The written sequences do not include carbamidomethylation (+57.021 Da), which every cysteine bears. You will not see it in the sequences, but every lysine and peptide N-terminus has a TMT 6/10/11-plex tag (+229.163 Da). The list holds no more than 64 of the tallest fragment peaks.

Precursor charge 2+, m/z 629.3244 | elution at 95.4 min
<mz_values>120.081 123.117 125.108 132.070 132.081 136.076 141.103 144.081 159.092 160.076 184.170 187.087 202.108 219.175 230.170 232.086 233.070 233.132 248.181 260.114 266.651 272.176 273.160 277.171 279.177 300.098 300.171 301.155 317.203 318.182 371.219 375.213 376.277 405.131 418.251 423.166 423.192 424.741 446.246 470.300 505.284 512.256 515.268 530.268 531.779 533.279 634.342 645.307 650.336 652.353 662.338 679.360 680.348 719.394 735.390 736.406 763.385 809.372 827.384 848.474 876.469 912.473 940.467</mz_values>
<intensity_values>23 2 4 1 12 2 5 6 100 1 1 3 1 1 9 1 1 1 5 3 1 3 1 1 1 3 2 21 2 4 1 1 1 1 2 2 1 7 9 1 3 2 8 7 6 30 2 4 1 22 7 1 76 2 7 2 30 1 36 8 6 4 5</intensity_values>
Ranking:
#1 SESFM[+15.9949]LWL (almost certain)
Calculated mass: 1256.6314 Da | Share of listed intensity explained: 73% | Bond coverage: 6 of 7 | Residues whose order the peaks leave open: W7-L8
Fragment assignments: 120.081: immonium F; 159.092: immonium W; 230.170: cleaved tag; 300.171: y2-18; 317.203: b1; 318.182: y2; 418.251: a2; 446.246: b2; 505.284: a3; 515.268: b3-18; 533.279: b3; 652.353: a4; 662.338: b4-18; 680.348: b4; 763.385: b5-64; 809.372: b5-18; 827.384: b5; 876.469: b6-64; 912.473: a6; 940.467: b6

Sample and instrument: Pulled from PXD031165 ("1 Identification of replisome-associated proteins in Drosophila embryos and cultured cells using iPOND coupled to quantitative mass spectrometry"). The sample was sourced from Drosophila melanogaster. Recorded for this sample: extract: iPOND streptavidin pull-down of EdU-labelled nascent chromatin; multiplexed conditions: EdU pulse and thymidine chase replicates. For digestion, trypsin was used. The peptide ions were fragmented by HCD.